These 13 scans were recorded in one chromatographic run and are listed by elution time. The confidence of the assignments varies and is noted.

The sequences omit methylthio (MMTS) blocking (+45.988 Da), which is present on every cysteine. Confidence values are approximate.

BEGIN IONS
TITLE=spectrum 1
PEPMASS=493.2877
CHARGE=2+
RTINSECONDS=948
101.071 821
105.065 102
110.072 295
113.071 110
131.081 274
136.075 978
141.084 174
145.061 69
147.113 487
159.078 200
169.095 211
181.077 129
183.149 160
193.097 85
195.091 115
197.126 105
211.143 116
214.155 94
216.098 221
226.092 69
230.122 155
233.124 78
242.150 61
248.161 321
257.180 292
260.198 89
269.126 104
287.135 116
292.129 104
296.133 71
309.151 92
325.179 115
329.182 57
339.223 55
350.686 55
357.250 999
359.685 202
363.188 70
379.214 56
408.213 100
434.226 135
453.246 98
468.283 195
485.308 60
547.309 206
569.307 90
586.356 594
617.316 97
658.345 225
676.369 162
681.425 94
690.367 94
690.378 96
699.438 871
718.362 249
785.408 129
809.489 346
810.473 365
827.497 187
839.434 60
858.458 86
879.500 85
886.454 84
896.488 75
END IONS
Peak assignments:
y1	147.11
y2	260.20
y3	357.25
y4	485.31
y5	586.36
y6	699.44
y7	827.50
b2	159.08
b3	287.14
y4-NH3	468.28
y6-H2O	681.43
y7-H2O	809.49
y7-NH3	810.47
b3-H2O	269.13
a2	131.08
int(SQL)	329.18
Q immonium	101.07
Candidates: {"ASQLTQPIK": "99%"}
Formula: C43H76N12O14; Calculated mass: 984.5604 Da; Matched intensity: 46%; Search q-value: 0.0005

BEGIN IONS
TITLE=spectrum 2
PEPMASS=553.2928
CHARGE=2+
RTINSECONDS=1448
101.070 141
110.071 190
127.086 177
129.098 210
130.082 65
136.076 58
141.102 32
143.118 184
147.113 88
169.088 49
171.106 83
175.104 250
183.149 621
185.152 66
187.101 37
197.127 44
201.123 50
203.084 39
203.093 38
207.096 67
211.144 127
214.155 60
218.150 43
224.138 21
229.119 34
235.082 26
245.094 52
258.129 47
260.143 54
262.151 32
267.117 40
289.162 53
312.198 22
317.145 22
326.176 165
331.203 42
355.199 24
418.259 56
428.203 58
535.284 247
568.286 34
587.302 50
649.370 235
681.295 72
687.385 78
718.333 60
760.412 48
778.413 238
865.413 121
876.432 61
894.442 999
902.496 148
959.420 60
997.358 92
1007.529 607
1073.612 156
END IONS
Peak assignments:
y1	147.11
y2	218.15
y4	418.26
y9	902.50
b2	203.08
y2-NH3	201.12
Q immonium	101.07
Candidates: {"AMGEQAVSLAK as its M+1 isotope": "55%"}

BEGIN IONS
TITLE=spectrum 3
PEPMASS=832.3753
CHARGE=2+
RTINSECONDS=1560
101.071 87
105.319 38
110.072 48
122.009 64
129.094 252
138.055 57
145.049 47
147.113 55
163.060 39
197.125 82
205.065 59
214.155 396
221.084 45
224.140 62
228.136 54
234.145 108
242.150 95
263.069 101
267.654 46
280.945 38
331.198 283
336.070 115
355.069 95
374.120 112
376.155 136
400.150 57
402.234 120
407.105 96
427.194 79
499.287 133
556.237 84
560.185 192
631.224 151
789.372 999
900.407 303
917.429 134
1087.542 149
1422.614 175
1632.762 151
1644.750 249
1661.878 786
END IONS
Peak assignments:
y1	147.11
y2	234.15
y7	789.37
y8	917.43
y10	1087.54
y13	1422.61
b2	242.15
y8-NH3	900.41
b2-H2O	224.14
b3-NH3	374.12
b5-NH3	560.19
b6-NH3	631.22
a1	101.07
a2	214.16
int(VQ)	228.14
int(CAD)	336.07
int(CADA)	407.11
int(QPSN)	427.19
int(PSNQE)	556.24
Candidates: {"QICADAVQPSNQESK": "90%"}
Formula: C66H110N20O26S2; Calculated mass: 1662.7342 Da; Matched intensity: 54%; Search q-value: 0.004

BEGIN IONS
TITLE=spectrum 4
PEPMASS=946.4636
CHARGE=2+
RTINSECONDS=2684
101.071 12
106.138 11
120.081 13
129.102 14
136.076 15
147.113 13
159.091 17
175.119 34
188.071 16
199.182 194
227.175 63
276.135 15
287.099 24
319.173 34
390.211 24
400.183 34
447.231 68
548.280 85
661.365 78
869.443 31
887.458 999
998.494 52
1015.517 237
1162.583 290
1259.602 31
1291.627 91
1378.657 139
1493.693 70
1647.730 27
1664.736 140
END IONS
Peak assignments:
y1	175.12
y3	319.17
y4	390.21
y5	447.23
y6	548.28
y7	661.37
y9	887.46
y10	1015.52
y11	1162.58
y12	1291.63
y13	1378.66
y14	1493.69
y16	1664.74
b2	227.18
y9-H2O	869.44
y10-NH3	998.49
y16-NH3	1647.73
a2	199.18
int(FQ)	276.14
int(GND)	287.10
int(IGND)	400.18
Q immonium	101.07
F immonium	120.08
Candidates: {"IIGNDSEFQPELTGAGSR as its M+1 isotope": "99%"}
Formula: C80H127N23O30; Calculated mass: 1889.9119 Da; Matched intensity: 96%; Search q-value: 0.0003

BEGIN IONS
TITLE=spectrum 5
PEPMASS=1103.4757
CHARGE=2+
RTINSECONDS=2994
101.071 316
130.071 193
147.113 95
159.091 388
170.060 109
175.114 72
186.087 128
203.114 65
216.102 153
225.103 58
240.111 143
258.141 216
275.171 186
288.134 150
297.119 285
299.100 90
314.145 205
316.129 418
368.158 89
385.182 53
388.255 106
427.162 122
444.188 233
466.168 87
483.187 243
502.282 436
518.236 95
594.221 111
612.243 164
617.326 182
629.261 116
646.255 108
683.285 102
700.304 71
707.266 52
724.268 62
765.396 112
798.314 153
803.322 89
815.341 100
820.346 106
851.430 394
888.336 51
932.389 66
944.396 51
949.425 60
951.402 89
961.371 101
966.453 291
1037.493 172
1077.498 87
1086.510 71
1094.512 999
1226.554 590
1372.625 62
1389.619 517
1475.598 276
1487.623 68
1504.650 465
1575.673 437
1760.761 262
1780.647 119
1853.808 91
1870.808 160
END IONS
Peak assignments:
y1	147.11
y2	275.17
y3	388.26
y5	617.33
y7	851.43
y8	966.45
y9	1037.49
y10	1094.51
b2	316.13
b3	444.19
b6	700.30
y8-NH3	949.43
y17-NH3	1870.81
b3-NH3	427.16
b5-NH3	612.24
b6-NH3	683.29
b8-NH3	961.37
a2	288.13
int(QG)	186.09
int(QGQ)	314.15
int(QGQA)	385.18
Q immonium	101.07
W immonium	159.09
Candidates: {"WEQGQADYMGADSFDNIQK as its M+3 isotope": "99%"}
Formula: C95H135N25O34S; Calculated mass: 2201.9324 Da; Matched intensity: 43%; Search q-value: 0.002

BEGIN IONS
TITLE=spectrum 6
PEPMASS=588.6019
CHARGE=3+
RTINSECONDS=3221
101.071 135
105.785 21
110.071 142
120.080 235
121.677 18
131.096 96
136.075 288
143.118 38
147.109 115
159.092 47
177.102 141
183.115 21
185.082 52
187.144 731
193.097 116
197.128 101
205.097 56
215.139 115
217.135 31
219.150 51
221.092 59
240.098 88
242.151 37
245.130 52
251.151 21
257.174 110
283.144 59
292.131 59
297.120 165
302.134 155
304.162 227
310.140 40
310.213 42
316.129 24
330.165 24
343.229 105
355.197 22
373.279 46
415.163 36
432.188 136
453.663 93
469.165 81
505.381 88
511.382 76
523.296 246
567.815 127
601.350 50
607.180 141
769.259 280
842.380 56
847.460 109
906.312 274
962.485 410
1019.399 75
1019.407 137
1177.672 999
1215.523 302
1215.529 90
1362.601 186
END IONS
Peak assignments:
y2	304.16
y7	769.26
y8	906.31
y8++	453.66
y9	1019.41
y11	1215.52
y12	1362.60
b3	302.13
int(PVL)	310.21
H immonium	110.07
F immonium	120.08
Candidates: {"SDVVFPVLHGSCGDER as its M+1 isotope": "90%"}
Formula: C74H115N21O25S2; Calculated mass: 1761.7814 Da; Matched intensity: 26%; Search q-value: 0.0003

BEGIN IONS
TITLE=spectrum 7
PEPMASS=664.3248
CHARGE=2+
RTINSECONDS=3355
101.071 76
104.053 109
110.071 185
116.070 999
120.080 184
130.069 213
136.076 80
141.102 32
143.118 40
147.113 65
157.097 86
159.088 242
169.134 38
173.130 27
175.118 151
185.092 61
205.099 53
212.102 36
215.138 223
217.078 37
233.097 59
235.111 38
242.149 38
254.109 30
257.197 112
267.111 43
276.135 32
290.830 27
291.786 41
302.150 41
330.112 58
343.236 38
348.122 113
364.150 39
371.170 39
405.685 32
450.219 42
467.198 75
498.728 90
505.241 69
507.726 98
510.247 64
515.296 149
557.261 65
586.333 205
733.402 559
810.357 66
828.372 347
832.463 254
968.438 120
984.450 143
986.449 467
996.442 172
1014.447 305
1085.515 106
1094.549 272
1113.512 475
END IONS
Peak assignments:
y1	175.12
y5	515.30
y6	586.33
y7	733.40
y8	832.46
y10	1094.55
b2	233.10
b3	348.12
b3-H2O	330.11
a2	205.10
int(FAG)	276.14
int(TDF)	364.15
M immonium	104.05
F immonium	120.08
Candidates: {"MTDFVFAGPSVR as its M+1 isotope": "90%"}
Formula: C60H91N15O17S; Calculated mass: 1325.6438 Da; Matched intensity: 28%; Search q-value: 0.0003

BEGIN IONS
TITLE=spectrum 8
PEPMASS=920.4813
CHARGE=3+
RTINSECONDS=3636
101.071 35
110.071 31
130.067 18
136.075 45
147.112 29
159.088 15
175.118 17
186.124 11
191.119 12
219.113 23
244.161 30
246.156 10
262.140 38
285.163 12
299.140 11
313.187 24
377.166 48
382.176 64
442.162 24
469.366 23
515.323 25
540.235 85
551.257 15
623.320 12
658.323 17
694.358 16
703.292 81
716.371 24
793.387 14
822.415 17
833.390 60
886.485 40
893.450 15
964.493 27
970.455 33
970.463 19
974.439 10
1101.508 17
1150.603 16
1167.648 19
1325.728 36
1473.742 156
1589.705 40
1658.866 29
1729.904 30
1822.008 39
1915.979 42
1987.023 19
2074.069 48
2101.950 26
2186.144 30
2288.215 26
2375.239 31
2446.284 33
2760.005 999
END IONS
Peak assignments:
y1	175.12
y5	623.32
y6	694.36
y7	822.42
y8	893.45
y9	964.49
y14	1473.74
y16	1658.87
y17	1729.90
y18	1915.98
y19	1987.02
y20	2074.07
y22	2288.22
y23	2375.24
y24	2446.28
b3	313.19
Q immonium	101.07
Candidates: {"ALQASTLSAWAGKPGNLQAAQAAFTER as its M+1 isotope": "99%"}
Formula: C121H192N36O38; Calculated mass: 2757.4198 Da; Matched intensity: 22%; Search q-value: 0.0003

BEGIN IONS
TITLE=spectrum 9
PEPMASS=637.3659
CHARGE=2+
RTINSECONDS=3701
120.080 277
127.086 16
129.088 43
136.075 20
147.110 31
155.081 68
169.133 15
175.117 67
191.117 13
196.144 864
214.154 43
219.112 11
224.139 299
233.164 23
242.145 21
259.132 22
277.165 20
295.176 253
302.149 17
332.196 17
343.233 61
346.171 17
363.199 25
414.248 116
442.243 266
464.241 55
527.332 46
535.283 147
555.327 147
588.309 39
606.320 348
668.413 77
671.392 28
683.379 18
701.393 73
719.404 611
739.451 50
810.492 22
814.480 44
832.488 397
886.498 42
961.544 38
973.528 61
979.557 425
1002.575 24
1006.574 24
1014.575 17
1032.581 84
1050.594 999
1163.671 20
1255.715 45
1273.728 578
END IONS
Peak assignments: -
Candidates: unidentified

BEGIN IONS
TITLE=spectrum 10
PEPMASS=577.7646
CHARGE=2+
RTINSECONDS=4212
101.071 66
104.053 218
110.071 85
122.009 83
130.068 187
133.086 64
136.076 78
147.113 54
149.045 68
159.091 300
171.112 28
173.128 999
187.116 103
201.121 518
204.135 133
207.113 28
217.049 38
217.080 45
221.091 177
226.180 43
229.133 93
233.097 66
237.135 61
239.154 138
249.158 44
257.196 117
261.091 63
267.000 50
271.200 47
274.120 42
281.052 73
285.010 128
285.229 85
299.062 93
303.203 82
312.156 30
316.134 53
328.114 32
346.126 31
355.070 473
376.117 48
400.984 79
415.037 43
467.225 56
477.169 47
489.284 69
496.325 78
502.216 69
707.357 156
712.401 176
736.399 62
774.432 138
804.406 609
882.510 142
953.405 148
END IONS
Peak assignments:
y1	147.11
y2	204.14
y3	303.20
y4	489.28
y6	707.36
y7	804.41
y8	953.41
b2	201.12
a2	173.13
int(SW)	274.12
int(PMS)	316.13
int(PMSW)	502.22
M immonium	104.05
W immonium	159.09
Candidates: {"SLCPMSWVGK as its M+1 isotope": "99%"}
Formula: C50H80N12O13S3; Calculated mass: 1152.5130 Da; Matched intensity: 49%; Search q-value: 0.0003

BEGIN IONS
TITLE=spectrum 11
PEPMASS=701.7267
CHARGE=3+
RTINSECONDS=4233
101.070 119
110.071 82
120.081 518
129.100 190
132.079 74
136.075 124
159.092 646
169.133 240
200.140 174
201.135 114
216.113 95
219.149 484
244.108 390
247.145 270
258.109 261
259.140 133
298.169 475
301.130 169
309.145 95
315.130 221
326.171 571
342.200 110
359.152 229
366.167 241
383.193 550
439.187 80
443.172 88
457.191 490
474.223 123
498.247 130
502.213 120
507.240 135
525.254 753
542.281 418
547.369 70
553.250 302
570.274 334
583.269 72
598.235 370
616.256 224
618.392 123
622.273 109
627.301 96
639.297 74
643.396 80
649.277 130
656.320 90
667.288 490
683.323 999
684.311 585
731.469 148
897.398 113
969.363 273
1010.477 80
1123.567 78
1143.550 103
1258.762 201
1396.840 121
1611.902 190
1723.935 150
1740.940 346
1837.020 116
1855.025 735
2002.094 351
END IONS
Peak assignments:
y5	618.39
y6	731.47
y11	1258.76
y14	1611.90
y15	1740.94
b2	247.15
b10	1143.55
y15-NH3	1723.94
y16-NH3	1837.02
a2	219.15
H immonium	110.07
F immonium	120.08
Candidates: {"VFIESEHSVDLLLETLKK as its M+3 isotope": "75%"}

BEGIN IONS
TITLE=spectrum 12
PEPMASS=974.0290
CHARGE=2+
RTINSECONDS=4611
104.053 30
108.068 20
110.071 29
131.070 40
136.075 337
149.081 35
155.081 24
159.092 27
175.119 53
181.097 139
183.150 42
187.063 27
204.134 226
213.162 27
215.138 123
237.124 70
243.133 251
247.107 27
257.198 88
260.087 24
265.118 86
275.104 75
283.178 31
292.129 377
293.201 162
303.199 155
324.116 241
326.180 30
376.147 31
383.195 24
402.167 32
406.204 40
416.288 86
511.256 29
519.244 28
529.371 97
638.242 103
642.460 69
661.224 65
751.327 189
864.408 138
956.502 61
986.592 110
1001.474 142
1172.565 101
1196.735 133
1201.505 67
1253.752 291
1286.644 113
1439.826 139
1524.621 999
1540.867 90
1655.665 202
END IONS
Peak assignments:
y2	204.13
y3	303.20
y4	416.29
y5	529.37
y6	642.46
y9	986.59
y11	1196.74
y12	1253.75
y14	1439.83
y15	1540.87
b2	243.13
b3	406.20
a2	215.14
int(GPID)	383.20
Y immonium	136.08
Candidates: {"LEYTGEGPIDQTLLLVGK as its M+1 isotope": "99%"}
Formula: C88H144N20O29; Calculated mass: 1945.0408 Da; Matched intensity: 35%; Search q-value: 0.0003

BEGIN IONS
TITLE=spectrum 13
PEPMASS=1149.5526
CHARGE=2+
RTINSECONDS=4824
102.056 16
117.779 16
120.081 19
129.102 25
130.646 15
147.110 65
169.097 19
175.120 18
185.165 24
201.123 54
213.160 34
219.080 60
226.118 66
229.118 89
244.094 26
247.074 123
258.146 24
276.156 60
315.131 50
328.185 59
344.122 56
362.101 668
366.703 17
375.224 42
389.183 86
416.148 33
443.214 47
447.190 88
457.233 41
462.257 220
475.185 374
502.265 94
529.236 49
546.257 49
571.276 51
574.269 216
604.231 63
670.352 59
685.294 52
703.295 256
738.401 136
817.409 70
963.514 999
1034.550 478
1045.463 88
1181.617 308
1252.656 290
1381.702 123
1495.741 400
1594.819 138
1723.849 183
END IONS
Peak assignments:
y2	276.16
y3	375.22
y4	462.26
y6	738.40
y8	963.51
y9	1034.55
y10	1181.62
y11	1252.66
y12	1381.70
y13	1495.74
y14	1594.82
y15	1723.85
b2	247.07
b3	362.10
b4	475.19
b6	703.30
y1-H2O	129.10
y2-H2O	258.15
a2	219.08
a4	447.19
int(AP)	169.10
int(LV-CO)	185.17
int(LS)	201.12
int(LV)	213.16
int(PQ)	226.12
int(DL)	229.12
int(NE)	244.09
int(NEA)	315.13
int(DLV)	328.19
int(PQY)	389.18
int(PQYL)	502.27
E immonium	102.06
F immonium	120.08
Candidates: {"DMDLVEVNEAFAPQYLSVEK as its M+1 isotope": "99%"}
Formula: C102H157N23O35S; Calculated mass: 2296.0933 Da; Matched intensity: 85%; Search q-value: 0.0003

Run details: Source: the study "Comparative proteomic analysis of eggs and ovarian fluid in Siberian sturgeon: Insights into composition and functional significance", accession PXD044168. Organism(s): Acipenser baerii. Digested with trypsin. Spectra were acquired on Orbitrap Exploris 480.